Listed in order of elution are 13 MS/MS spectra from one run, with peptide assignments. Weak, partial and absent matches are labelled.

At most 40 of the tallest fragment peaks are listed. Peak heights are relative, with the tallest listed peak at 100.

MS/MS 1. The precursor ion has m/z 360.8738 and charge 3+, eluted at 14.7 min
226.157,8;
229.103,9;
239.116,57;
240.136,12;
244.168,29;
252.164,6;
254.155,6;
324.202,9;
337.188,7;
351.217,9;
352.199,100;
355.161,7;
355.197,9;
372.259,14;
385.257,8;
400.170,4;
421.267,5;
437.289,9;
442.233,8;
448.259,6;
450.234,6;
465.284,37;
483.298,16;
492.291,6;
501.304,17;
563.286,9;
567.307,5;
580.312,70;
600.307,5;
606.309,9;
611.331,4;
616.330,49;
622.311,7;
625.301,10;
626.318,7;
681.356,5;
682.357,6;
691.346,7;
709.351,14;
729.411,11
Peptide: no confident match
Neutral mass: 1079.600 Da

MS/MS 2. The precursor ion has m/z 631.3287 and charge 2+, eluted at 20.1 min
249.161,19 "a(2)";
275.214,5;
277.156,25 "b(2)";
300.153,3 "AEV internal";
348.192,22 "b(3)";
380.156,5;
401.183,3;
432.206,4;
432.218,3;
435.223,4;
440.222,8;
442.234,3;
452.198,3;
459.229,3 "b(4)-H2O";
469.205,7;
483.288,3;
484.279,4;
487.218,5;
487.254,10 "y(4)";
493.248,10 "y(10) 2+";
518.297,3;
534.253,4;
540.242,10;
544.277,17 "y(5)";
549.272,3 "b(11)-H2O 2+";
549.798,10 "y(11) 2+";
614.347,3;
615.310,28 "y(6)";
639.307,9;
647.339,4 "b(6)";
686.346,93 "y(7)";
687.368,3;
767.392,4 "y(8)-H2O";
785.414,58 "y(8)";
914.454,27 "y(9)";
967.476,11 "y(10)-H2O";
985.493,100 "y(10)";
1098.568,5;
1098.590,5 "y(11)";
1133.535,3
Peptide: YLAEVAAGD(-18.01)DKK (low, 45%); or YLAEVAAGDD(-18.01)KK (low, 45%)
These differ only in where the modification sits.
Neutral mass: 1260.643 Da

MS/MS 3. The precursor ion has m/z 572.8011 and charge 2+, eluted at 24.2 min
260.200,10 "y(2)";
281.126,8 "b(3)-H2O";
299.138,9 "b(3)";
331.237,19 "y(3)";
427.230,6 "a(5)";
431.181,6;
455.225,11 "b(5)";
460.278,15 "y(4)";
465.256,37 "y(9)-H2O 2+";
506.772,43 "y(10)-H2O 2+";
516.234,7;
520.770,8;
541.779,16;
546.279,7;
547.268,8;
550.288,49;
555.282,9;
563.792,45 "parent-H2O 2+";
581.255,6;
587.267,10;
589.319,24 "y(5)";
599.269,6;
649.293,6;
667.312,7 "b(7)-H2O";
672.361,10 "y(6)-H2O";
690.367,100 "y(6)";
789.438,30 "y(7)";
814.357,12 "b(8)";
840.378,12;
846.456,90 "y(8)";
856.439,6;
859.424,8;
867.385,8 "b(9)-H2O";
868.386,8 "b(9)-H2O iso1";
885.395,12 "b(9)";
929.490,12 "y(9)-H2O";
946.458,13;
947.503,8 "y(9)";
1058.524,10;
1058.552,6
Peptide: NT(-18.01)TGVTEEALK (medium, 70%); or NTT(-18.01)GVTEEALK (very low, 20%)
These differ only in where the modification sits.
Neutral mass: 1143.588 Da

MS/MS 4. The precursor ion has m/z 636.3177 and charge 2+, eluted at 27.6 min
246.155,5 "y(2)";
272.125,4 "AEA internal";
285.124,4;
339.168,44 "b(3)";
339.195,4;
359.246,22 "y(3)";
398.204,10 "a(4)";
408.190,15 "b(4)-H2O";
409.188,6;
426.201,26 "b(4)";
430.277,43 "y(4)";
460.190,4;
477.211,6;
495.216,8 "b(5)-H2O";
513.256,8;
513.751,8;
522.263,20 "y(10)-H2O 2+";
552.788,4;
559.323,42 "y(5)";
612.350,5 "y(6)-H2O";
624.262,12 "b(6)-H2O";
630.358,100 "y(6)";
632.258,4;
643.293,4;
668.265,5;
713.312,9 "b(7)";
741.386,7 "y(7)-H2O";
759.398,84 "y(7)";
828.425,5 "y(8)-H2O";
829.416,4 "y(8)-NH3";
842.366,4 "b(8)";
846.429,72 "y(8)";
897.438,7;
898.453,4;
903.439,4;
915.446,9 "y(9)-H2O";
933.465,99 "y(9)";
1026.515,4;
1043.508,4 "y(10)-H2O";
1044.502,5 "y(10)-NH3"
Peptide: (-18.01)-EVQSSEAEALAR (medium, 75%)
Neutral mass: 1270.621 Da

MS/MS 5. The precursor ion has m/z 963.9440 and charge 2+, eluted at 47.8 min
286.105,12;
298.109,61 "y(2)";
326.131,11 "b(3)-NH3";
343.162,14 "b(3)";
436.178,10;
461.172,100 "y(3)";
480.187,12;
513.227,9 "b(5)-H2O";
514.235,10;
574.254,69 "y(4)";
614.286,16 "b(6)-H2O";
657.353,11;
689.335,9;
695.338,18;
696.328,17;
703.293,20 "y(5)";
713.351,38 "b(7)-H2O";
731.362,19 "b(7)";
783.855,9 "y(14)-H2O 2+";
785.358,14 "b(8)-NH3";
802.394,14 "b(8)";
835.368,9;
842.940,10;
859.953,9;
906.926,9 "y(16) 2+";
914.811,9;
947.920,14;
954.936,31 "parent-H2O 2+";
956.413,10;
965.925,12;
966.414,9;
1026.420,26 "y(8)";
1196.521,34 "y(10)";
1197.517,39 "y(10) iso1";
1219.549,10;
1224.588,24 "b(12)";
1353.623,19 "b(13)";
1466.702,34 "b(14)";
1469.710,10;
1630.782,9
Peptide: NLDSTTVAVHGEEIYC(+47.98)K (fairly high, 90%)
Calculated monoisotopic mass: 1925.8677 Da | Neutral mass: 1925.873 Da | Order not shown by the fragments: L2-D3, S4-V7, H10-E12, C16-K17

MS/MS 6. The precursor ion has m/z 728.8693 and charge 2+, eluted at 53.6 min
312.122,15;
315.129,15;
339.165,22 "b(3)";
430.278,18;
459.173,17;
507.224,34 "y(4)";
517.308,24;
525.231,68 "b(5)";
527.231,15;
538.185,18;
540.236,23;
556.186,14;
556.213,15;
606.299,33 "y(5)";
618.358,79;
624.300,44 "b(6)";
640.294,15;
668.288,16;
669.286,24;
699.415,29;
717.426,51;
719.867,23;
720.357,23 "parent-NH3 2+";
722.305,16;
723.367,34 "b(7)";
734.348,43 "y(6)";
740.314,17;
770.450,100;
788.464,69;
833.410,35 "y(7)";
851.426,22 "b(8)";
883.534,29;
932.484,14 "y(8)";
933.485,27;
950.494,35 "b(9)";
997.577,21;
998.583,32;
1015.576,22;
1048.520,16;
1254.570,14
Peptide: QD(-18.01)LADVVQVC(+71.04)EGK (low, 55%); or QDLAD(-18.01)VVQVC(+71.04)EGK (very low, 30%)
These differ only in where the modification sits.
Neutral mass: 1455.724 Da

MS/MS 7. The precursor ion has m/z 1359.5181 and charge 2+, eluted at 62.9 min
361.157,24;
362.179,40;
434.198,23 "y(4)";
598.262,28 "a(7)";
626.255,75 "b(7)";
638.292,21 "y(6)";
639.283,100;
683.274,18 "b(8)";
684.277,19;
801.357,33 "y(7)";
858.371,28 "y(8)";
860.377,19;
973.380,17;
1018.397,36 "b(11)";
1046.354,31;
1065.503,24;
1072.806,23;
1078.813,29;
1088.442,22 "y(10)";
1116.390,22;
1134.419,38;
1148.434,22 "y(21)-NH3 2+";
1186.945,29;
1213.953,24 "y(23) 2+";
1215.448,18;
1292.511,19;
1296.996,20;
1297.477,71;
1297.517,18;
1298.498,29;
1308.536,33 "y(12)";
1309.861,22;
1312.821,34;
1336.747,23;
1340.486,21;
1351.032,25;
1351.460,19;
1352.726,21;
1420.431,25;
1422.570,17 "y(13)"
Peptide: GAYGGGYGGYDDYNGYN(+0.98)DGYGFGSDR (medium, 80%)
Neutral mass: 2717.022 Da

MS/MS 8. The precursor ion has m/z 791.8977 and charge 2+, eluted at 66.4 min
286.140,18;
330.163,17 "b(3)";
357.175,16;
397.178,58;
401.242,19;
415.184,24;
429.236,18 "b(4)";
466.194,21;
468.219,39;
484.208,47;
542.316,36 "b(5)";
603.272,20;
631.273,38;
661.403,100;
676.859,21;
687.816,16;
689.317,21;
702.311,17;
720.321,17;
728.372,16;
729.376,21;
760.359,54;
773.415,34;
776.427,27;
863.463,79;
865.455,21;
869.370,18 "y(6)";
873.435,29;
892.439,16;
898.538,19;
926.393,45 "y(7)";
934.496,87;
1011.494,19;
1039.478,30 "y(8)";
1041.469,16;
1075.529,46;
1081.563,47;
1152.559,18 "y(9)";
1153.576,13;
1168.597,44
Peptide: ITDVIIGFQAC(+71.04)C(+71.04)R picked at isotope +2 (medium, 80%)
Neutral mass: 1581.781 Da (M+2 peak)

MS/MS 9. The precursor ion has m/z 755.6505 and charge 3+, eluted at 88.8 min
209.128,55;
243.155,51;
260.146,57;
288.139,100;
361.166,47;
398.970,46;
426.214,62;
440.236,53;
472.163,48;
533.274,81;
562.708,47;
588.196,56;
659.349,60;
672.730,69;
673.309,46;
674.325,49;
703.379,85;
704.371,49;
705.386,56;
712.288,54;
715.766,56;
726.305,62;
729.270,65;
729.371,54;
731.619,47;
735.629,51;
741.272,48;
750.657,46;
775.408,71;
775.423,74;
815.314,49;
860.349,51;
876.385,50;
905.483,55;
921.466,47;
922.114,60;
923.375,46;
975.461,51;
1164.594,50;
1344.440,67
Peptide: unassigned
Neutral mass: 2263.930 Da

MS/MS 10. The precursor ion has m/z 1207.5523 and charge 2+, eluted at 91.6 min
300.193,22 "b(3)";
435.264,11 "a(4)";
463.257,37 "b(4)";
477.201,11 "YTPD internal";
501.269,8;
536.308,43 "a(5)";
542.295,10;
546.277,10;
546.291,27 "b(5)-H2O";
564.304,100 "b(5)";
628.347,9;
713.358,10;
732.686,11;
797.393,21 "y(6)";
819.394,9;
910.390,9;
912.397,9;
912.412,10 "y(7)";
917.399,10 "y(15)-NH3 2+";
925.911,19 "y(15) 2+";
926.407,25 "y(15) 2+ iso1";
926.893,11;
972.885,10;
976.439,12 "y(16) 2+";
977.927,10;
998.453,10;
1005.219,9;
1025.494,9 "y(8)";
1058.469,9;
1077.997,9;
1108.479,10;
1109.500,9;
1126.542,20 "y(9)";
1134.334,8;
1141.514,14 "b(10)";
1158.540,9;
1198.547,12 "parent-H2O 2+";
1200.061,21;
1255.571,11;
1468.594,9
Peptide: SLVYTPDYDSFTLDSYTW(+15.99)PK (very low, 20%); or SLVYTPDYDSFTLDSYTWP(+15.99)K (very low, 15%)
These differ only in where the modification sits.
Neutral mass: 2413.090 Da

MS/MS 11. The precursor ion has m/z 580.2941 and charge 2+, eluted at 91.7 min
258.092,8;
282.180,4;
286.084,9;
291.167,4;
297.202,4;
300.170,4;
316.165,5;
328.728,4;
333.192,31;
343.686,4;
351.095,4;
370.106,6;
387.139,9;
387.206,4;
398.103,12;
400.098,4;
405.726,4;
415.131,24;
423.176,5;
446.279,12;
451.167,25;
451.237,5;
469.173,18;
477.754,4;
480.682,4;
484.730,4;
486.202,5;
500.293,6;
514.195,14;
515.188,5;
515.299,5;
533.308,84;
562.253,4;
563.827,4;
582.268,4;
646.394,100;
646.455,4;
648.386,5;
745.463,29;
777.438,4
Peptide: no confident match
Neutral mass: 1158.574 Da

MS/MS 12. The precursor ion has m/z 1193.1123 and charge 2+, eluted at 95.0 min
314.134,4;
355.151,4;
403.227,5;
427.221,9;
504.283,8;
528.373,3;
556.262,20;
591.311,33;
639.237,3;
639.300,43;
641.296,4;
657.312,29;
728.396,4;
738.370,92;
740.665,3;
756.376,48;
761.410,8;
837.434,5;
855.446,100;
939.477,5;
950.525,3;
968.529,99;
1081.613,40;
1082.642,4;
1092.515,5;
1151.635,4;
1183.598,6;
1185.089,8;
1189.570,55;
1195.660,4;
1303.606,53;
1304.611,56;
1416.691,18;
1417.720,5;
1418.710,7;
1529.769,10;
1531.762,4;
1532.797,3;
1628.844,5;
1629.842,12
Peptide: none found
Neutral mass: 2384.210 Da

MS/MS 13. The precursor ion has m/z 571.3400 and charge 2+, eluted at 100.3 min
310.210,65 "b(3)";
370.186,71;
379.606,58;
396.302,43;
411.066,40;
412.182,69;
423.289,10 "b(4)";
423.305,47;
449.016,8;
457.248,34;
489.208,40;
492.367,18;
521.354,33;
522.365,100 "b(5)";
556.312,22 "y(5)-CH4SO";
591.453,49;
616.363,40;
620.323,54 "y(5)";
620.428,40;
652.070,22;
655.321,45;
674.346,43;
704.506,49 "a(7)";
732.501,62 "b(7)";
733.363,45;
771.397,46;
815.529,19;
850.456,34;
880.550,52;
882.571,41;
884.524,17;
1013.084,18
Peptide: VPIIVPIMM(+15.99)L (very low, 30%); or VPIIVPIM(+15.99)ML (very low, 25%)
These differ only in where the modification sits.
Neutral mass: 1140.665 Da

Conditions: Derived from Homo sapiens. Experimental condition: material: cerebral cortex; clinical group: chronic traumatic encephalopathy; extract: sarkosyl-insoluble fraction. Protease for the digest: trypsin. The mass spectrometer used for acquisition was timsTOF Pro.